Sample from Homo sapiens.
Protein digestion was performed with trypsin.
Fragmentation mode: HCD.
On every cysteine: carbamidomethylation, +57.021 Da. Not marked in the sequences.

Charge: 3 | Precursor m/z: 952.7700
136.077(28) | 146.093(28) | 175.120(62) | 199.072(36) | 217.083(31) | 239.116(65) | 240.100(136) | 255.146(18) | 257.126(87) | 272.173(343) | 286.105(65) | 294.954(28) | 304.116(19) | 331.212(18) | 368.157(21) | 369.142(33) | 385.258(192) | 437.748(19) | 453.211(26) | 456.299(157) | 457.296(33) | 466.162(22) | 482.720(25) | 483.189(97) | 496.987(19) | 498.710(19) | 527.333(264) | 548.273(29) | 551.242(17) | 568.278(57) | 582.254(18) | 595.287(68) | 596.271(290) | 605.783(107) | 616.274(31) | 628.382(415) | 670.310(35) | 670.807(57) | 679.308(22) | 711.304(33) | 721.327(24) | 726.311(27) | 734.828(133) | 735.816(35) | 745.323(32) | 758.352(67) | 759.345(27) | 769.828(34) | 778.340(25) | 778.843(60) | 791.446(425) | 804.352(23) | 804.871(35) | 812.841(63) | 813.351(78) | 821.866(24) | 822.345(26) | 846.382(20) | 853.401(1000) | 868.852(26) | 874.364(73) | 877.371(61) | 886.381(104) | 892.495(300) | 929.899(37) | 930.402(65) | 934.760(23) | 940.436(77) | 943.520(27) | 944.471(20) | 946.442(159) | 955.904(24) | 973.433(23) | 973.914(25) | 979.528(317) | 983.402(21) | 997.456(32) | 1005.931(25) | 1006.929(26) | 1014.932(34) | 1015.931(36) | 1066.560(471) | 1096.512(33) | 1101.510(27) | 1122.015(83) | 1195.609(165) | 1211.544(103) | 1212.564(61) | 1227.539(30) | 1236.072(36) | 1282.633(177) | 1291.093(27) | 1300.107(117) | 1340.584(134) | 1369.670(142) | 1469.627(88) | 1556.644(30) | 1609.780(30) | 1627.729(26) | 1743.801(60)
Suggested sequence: QQENIYSHLDEESSESSTYTAALPR at M+1 (high, 90%)
Intensity explained: 70%
Bond coverage: 16 of 24
Source protein: Interleukin-17 receptor D (IL17RD, Q8NFM7)
Residues: 325-349
Organism: Homo sapiens
Neutral mass: 2855.288 Da (M+1 peak)
Peaks accounted for:
Imm-Y	136.077
y_1+	175.120
int(ES-H2O)	199.072
int(ES)	217.083
b_2-H2O+	239.116
b_2-NH3+	240.100
y_2-NH3+	255.146
b_2+	257.126
y_2+	272.173
int(ESS-H2O)	286.105
int(ESS)	304.116
b_3-H2O+	368.157
b_3-NH3+	369.142
y_3+	385.258
y_8-H2O++	437.748
int(SHLD)	453.211
y_4+	456.299
b_4-NH3+	483.189
y_5+	527.333
b_9-H2O++	548.273
b_5-H2O+	595.287
b_5-NH3+	596.271
b_10-H2O++	605.783
y_6+	628.382
b_11-H2O++	670.310
b_11-H2O++ iso1	670.807
b_11++	679.308
b_12-H2O++	734.828
b_6-H2O+	758.352
b_13-H2O++	778.340
b_13-H2O++ iso1	778.843
y_7+	791.446
b_14-H2O++	821.866
b_14-NH3++	822.345
b_15-H2O++	886.381
y_8+	892.495
b_16-H2O++	929.899
b_16-H2O++ iso1	930.402
precursor-H2O+++	946.442
b_17-NH3++	973.914
y_9+	979.528
y_10+	1066.560
b_9-NH3+	1096.512
y_20++	1122.015
y_11+	1195.609
b_10-NH3+	1211.544
y_12+	1282.633
y_23-H2O++	1291.093
y_23++	1300.107
b_11-NH3+	1340.584
y_13+	1369.670
b_12-NH3+	1469.627